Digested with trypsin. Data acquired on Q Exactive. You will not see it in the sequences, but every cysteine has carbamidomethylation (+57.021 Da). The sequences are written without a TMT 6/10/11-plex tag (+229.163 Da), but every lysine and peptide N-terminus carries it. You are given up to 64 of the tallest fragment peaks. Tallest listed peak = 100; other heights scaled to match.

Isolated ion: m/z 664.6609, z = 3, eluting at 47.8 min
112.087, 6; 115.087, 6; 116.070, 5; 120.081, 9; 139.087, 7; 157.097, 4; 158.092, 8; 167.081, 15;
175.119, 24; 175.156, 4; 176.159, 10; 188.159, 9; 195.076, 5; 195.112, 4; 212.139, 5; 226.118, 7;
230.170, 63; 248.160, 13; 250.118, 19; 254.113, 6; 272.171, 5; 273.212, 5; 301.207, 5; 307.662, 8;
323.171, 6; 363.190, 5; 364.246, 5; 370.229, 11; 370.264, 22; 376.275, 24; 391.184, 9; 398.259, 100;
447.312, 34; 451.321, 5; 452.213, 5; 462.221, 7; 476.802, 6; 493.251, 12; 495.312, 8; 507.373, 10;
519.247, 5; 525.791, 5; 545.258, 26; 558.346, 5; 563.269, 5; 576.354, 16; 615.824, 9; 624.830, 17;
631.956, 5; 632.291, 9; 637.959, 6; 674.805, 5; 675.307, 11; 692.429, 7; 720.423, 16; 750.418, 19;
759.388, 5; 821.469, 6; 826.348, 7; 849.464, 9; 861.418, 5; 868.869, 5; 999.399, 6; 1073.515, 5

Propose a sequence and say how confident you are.
PAPPQEES(ph)PSSEAK
Chance of being right: 0.98

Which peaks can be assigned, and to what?
cleaved tag at 230.17; internal-PPQ at 323.17; a2 at 370.26; y1 at 376.28; b2 at 398.26; y2 at 447.31; internal-PPQE at 452.21; b3 at 495.31; y3-H2O at 558.35; y3 at 576.35; a5 at 692.43; b5 at 720.42; y5 at 750.42; a6 at 821.47; b6 at 849.46

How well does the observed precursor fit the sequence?
The expected m/z is 664.6624, making the error -2.3 ppm.

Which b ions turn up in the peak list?
b2, b3, b5 and b6.

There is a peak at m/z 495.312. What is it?
At m/z 495.312: b3, corresponding to the first 3 residues (PAP), charge 1+.

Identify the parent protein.
MAP7 domain-containing protein 1 (MAP7D1, Q3KQU3), residues 79 to 92.